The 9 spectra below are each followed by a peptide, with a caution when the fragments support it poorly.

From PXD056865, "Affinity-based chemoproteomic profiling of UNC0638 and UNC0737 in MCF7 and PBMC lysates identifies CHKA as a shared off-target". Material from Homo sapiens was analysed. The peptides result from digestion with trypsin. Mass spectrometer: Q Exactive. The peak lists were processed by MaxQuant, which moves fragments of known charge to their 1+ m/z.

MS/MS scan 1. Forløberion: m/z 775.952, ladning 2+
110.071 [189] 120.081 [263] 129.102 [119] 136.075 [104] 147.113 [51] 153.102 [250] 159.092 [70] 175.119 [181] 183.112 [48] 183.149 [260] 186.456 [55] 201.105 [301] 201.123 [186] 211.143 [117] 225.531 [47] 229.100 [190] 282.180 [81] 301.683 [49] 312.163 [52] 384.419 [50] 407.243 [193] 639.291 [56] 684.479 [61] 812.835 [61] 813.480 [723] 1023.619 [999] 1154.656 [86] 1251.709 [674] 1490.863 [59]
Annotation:
| m/z | ion |
|---|---|
| 175.119 | y1 |
| 813.480 | y7 |
| 407.243 | y7 2+ |
| 1023.619 | y9 |
| 1154.656 | y10 |
| 1251.709 | y11 |
| 201.123 | b2 |
| 183.112 | b2-H2O |
| 282.180 | b3-H2O |
| 183.149 | internal-PL-CO |
| 201.105 | internal-PM-CO |
| 211.143 | internal-PL |
| 229.100 | internal-PM |
Leading candidate: LSVPMPLPTVLLDR
Posterior probability: 90%
Share of listed intensity explained: 72%
Taxon: Homo sapiens

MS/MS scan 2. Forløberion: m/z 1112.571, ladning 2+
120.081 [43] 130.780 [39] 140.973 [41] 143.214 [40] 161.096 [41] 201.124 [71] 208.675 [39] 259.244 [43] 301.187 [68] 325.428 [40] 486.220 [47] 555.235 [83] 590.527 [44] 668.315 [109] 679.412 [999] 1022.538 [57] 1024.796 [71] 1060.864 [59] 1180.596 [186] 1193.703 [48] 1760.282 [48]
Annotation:
| m/z | ion |
|---|---|
| 301.187 | y3 |
| 679.412 | y7 |
| 1022.538 | y10 |
| 486.220 | b4 |
| 555.235 | b5-H2O |
| 668.315 | b6-H2O |
| 201.124 | a2 |
Leading candidate: DLQESISSAISALDDPPLAGPK
Posterior probability: 60%

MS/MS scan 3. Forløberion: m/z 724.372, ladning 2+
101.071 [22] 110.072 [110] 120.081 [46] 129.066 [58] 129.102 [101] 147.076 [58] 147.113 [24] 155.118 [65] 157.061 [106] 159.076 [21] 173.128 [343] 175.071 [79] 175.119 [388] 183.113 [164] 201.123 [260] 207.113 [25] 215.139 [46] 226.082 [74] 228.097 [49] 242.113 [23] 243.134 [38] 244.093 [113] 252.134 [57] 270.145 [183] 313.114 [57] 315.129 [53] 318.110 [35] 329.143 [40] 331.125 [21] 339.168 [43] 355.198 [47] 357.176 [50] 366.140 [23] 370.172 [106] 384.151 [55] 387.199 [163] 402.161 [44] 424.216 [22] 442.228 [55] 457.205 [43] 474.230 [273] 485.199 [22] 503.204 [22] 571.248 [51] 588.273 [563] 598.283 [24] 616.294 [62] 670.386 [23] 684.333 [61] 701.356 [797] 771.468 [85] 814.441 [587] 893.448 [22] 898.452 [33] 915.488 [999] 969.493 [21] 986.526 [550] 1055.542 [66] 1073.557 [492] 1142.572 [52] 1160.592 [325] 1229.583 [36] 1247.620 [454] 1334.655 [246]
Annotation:
| m/z | ion |
|---|---|
| 175.119 | y1 |
| 387.199 | y3 |
| 474.230 | y4 |
| 588.273 | y5 |
| 701.356 | y6 |
| 814.441 | y7 |
| 915.488 | y8 |
| 986.526 | y9 |
| 1073.557 | y10 |
| 1160.592 | y11 |
| 1247.620 | y12 |
| 1334.655 | y13 |
| 201.123 | b2 |
| 370.172 | y3-NH3 |
| 457.205 | y4-NH3 |
| 571.248 | y5-NH3 |
| 684.333 | y6-NH3 |
| 969.493 | y9-NH3 |
| 1055.542 | y10-H2O |
| 1142.572 | y11-H2O |
| 183.113 | b2-H2O |
| 270.145 | b3-H2O |
| 357.176 | b4-H2O |
| 616.294 | b7-H2O |
| 173.128 | a2 |
| 147.076 | internal-SS-CO |
| 157.061 | internal-SS-H2O |
| 159.076 | internal-SA |
| 175.071 | internal-SS |
| 215.139 | internal-TL |
Leading candidate: LSSSSATLLNSPDR
Posterior probability: 99%
Share of listed intensity explained: 83%
Taxon: Homo sapiens

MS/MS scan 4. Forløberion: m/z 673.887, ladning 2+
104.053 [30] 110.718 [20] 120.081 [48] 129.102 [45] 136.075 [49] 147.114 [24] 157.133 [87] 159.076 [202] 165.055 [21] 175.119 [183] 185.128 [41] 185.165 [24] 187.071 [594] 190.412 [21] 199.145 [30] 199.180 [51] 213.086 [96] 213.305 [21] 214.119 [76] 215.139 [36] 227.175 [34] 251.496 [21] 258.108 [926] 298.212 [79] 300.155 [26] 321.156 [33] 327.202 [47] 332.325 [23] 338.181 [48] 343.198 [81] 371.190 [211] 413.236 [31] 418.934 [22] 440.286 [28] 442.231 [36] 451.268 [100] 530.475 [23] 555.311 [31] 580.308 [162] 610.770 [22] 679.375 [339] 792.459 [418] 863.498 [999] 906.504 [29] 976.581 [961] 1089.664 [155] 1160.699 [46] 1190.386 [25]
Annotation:
| m/z | ion |
|---|---|
| 175.119 | y1 |
| 338.181 | y2 |
| 451.268 | y3 |
| 580.308 | y4 |
| 679.375 | y5 |
| 792.459 | y6 |
| 863.498 | y7 |
| 976.581 | y8 |
| 1089.664 | y9 |
| 1160.699 | y10 |
| 187.071 | b2 |
| 258.108 | b3 |
| 371.190 | b4 |
| 555.311 | b6 |
| 321.156 | y2-NH3 |
| 159.076 | a2 |
| 343.198 | a4 |
| 157.133 | internal-AI-CO |
| 185.128 | internal-AI |
| 199.180 | internal-IL-CO |
| 227.175 | internal-IL |
| 298.212 | internal-AIL |
| 413.236 | internal-AIVE |
| 136.075 | imm. Y |
Leading candidate: DAAILAIVEIYR
Posterior probability: 99%
Share of listed intensity explained: 88%
Taxon: Homo sapiens

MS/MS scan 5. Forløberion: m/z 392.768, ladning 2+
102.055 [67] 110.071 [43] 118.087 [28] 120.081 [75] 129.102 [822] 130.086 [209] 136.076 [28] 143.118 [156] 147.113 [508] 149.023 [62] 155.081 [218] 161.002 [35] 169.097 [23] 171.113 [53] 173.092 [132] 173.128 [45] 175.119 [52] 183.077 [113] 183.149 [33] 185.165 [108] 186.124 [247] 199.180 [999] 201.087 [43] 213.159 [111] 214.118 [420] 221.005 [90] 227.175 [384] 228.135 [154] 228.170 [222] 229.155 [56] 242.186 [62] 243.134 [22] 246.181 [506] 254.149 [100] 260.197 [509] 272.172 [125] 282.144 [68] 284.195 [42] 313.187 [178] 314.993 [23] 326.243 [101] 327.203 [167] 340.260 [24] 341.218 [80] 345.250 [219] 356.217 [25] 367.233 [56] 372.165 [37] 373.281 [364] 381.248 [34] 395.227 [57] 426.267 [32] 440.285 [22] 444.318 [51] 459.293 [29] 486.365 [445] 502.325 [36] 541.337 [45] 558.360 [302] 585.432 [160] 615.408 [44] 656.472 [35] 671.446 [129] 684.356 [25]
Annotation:
| m/z | ion |
|---|---|
| 118.087 | y1 |
| 246.181 | y2 |
| 345.250 | y3 |
| 444.318 | y4 |
| 558.360 | y5 |
| 671.446 | y6 |
| 227.175 | b2 |
| 341.218 | b3 |
| 440.285 | b4 |
| 228.170 | y2-H2O |
| 229.155 | y2-NH3 |
| 541.337 | y5-NH3 |
| 199.180 | a2 |
| 313.187 | internal-NVV |
| 327.203 | internal-LNV |
Leading candidate: LLNVVKV
Posterior probability: 99%
Share of listed intensity explained: 35%
Taxon: Homo sapiens

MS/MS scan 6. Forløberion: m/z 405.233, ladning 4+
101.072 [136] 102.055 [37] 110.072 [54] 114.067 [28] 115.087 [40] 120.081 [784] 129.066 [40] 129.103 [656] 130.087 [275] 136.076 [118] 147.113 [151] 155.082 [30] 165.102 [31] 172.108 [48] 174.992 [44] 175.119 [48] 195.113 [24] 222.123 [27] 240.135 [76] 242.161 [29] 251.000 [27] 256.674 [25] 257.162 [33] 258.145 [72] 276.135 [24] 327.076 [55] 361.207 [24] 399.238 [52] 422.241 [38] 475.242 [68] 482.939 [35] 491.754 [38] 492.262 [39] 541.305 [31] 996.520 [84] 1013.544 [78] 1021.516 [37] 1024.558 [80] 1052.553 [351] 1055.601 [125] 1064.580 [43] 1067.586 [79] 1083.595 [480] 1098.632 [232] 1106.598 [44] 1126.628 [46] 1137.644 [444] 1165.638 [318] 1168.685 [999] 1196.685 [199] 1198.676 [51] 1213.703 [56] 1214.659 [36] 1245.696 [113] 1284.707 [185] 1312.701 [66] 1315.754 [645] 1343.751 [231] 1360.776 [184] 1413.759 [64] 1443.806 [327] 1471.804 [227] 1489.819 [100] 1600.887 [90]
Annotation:
| m/z | ion |
|---|---|
| 147.113 | y1 |
| 1213.703 | y9 |
| 1360.776 | y10 |
| 1489.819 | y11 |
| 258.145 | b2 |
| 1343.751 | b10 |
| 1471.804 | b11 |
| 129.103 | y1-H2O |
| 130.087 | y1-NH3 |
| 257.162 | y2-H2O |
| 1083.595 | y8-NH3 |
| 1196.685 | y9-NH3 |
| 240.135 | b2-H2O |
| 1315.754 | a10 |
| 1443.806 | a11 |
| 399.238 | internal-RIE |
| 101.072 | imm. Q |
| 102.055 | imm. E |
| 120.081 | imm. F |
Leading candidate: KEFLWRIEQLQK
Posterior probability: 90%
Share of listed intensity explained: 51%
Taxon: Homo sapiens

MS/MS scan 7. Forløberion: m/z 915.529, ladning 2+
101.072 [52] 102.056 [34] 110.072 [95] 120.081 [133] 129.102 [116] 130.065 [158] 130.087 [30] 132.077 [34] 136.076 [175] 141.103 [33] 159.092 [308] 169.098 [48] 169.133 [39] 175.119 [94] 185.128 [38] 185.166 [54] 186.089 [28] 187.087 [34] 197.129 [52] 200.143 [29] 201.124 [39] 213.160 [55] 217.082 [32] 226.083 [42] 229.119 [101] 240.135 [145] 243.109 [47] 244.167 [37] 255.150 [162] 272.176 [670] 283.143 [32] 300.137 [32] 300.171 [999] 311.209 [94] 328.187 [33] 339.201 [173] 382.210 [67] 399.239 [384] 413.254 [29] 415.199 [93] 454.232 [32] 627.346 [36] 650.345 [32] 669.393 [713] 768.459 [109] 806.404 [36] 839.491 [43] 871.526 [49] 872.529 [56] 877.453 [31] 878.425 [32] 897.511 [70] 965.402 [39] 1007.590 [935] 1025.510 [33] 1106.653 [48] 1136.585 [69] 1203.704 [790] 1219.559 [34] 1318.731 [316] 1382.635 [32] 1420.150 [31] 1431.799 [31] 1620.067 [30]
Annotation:
| m/z | ion |
|---|---|
| 244.167 | y2 |
| 669.393 | y7 |
| 768.459 | y8 |
| 839.491 | y9 |
| 1007.590 | y11 |
| 1106.653 | y12 |
| 1203.704 | y13 |
| 1318.731 | y14 |
| 1431.799 | y15 |
| 300.171 | b2 |
| 399.239 | b3 |
| 627.346 | b5 |
| 129.102 | y1-H2O |
| 130.087 | y1-NH3 |
| 272.176 | a2 |
| 141.103 | internal-PA-CO |
| 169.098 | internal-PA |
| 169.133 | internal-PV-CO |
| 185.166 | internal-LV-CO |
| 197.129 | internal-PV |
| 201.124 | internal-TV |
| 213.160 | internal-LV |
| 229.119 | internal-ID |
| 240.135 | internal-PAA |
| 328.187 | internal-VID |
| 339.201 | internal-VPAA |
| 159.092 | imm. W |
Leading candidate: WLVIDPVPAAVPTVAGPK
Posterior probability: 99%
Share of listed intensity explained: 75%
Taxon: Homo sapiens

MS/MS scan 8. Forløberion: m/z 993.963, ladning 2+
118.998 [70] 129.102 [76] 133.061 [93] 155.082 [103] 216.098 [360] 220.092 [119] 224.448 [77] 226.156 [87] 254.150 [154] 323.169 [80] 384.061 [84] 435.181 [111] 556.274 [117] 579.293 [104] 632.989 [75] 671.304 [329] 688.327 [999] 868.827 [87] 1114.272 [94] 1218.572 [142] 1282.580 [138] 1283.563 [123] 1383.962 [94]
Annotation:
| m/z | ion |
|---|---|
| 133.061 | y1 |
| 220.092 | y2 |
| 435.181 | y4 |
| 688.327 | y7 |
| 671.304 | y7-NH3 |
| 579.293 | b6-NH3 |
| 1282.580 | b12-NH3 |
| 155.082 | internal-GP |
| 216.098 | internal-SQ |
| 254.150 | internal-PGV |
| 556.274 | internal-PGVSQS |
Leading candidate: QGPGKQPM(+15.99)ETTQPGVSQSN
Posterior probability: 60%

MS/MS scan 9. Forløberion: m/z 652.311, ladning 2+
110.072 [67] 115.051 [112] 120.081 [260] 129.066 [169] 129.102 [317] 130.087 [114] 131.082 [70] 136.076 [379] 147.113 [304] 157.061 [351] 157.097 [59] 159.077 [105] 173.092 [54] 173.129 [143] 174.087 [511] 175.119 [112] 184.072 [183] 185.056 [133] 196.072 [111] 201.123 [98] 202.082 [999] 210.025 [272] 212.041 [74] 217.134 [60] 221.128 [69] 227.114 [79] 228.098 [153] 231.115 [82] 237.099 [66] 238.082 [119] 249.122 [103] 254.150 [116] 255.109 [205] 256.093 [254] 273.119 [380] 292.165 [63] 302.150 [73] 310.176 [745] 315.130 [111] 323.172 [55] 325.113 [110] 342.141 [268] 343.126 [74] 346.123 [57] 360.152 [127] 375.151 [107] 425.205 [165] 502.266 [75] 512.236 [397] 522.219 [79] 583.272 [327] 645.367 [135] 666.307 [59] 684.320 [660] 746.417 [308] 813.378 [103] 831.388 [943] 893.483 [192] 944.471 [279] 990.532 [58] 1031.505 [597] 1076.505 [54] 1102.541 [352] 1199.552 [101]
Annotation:
| m/z | ion |
|---|---|
| 147.113 | y1 |
| 310.176 | y2 |
| 425.205 | y3 |
| 512.236 | y4 |
| 583.272 | y5 |
| 684.320 | y6 |
| 831.388 | y7 |
| 944.471 | y8 |
| 1031.505 | y9 |
| 1102.541 | y10 |
| 202.082 | b2 |
| 273.119 | b3 |
| 360.152 | b4 |
| 129.102 | y1-H2O |
| 130.087 | y1-NH3 |
| 292.165 | y2-H2O |
| 666.307 | y6-H2O |
| 813.378 | y7-H2O |
| 184.072 | b2-H2O |
| 185.056 | b2-NH3 |
| 255.109 | b3-H2O |
| 256.093 | b3-NH3 |
| 342.141 | b4-H2O |
| 343.126 | b4-NH3 |
| 174.087 | a2 |
| 131.082 | internal-SA-CO |
| 159.077 | internal-SA |
| 173.092 | internal-TA |
| 173.129 | internal-SL-CO |
| 201.123 | internal-SL |
| 221.128 | internal-FT-CO |
| 231.115 | internal-FT-H2O |
| 249.122 | internal-FT |
| 375.151 | internal-TASD |
| 120.081 | imm. F |
| 136.076 | imm. Y |
Leading candidate: NSASLFTASDYK
Posterior probability: 99%
Share of listed intensity explained: 75%
Taxon: Homo sapiens